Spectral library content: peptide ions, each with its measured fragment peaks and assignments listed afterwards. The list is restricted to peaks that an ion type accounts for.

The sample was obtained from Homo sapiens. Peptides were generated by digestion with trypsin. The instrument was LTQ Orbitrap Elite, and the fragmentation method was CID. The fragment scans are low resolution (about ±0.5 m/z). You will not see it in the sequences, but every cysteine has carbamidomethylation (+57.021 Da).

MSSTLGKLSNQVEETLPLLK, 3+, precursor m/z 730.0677
407.26 <50.7> b4
470.23 <21.8> y4
623.80 <38.2> b12^2+
684.50 <25.4> y6
860.00 <22.6> b16^2+
942.40 <19.6> y8 or y17^2+
965.39 <53.2> b18^2+
1021.62 <100.0> b19^2+
Confidence in the match: 99%